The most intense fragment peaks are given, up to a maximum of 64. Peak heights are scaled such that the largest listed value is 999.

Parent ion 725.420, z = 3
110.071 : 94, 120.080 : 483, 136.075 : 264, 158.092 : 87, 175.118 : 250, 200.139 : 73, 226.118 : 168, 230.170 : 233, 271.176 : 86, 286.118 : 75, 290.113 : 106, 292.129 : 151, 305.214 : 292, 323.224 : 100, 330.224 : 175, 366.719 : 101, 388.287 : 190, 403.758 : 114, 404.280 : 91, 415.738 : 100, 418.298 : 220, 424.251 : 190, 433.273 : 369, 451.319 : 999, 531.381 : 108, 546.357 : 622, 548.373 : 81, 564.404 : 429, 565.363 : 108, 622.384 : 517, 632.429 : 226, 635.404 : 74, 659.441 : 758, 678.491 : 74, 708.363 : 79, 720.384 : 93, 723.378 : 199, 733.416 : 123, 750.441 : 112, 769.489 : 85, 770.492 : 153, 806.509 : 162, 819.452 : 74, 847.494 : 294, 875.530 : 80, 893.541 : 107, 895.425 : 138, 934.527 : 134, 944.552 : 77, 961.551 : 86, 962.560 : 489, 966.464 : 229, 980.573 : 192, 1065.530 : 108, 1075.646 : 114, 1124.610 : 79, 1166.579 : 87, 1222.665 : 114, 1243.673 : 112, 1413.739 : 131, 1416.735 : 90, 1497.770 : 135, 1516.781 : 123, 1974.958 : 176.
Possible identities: {"[+304.2071]-QIIFSSLFSPQGNK[+304.2071]": "99%"}
Molecular formula: C88[13C]14H162N20[15N]4O27
Explained intensity: 53%
Cleavages seen: 12 of 13
Source protein: Integrator complex subunit 15 (Ints15, Q8BGA7)
Order not fixed by the main ion series: L7-F8
Labelled peaks: y1+ at 451.319, y2+ at 565.363, y3+ at 622.384, y4+ at 750.441, y5+ at 847.494, y5++ at 424.251, y6+ at 934.527, b1+ at 433.273, b2+ at 546.357, b3+ at 659.441, b4+ at 806.509, b5+ at 893.541, b6+ at 980.573, y4-NH3+ at 733.416, y5-NH3++ at 415.738, b5-H2O+ at 875.530, b6-H2O+ at 962.560, b7-H2O+ at 1075.646, internal PQ at 226.118, imm F at 120.080, tag ion at 305.214

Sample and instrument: In terms of species, the sample is from Mus musculus. Recorded for this sample: material: chondrocytes; extract: total protein (unenriched); fraction: 05. The digesting enzyme was trypsin. The instrument in this experiment was Orbitrap Fusion Lumos.